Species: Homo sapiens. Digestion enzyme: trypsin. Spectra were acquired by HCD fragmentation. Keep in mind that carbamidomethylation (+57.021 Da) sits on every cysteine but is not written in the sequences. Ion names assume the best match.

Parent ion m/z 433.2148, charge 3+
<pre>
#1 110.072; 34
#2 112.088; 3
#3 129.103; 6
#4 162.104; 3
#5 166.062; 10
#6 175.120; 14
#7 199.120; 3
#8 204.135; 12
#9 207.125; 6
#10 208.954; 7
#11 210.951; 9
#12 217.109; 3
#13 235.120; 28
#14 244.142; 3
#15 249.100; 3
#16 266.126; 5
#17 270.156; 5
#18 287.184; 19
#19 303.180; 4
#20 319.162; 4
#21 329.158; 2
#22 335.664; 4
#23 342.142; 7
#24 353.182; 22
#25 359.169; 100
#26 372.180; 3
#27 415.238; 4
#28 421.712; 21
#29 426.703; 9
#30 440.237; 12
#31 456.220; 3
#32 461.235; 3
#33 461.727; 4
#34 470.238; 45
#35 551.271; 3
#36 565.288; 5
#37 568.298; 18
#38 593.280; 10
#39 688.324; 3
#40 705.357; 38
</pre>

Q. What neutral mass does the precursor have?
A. Applying (m/z − 1.00728) × 3 yields 1296.623 Da.

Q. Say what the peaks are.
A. 175.120 y(1) | 303.180 y(2) | 440.237 y(3) | 568.298 y(4) | 705.357 y(5) | 353.182 y(5)^2 | 421.712 y(6)^2 | 470.238 y(7)^2 | 244.142 b(2) | 359.169 b(3) | 456.220 b(4) | 593.280 b(5) | 551.271 y(4)-NH3 | 688.324 y(5)-NH3 | 461.727 y(7)-NH3^2 | 342.142 b(3)-NH3 | 565.288 a(5) | 207.125 int PH-CO | 235.120 int PH | 266.126 int HQ | 372.180 int PHH | 110.072 Imm-H | 112.088 Imm-R-NH3

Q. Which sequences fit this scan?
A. RSDPHHQHQR (confident, 99%)

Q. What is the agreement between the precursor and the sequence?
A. The computed m/z is 433.2134; the error is therefore +3.2 ppm.

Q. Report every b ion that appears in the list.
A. b2, b3, b4 and b5.

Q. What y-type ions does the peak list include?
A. y1, y2, y3, y4, y5, y6 and y7.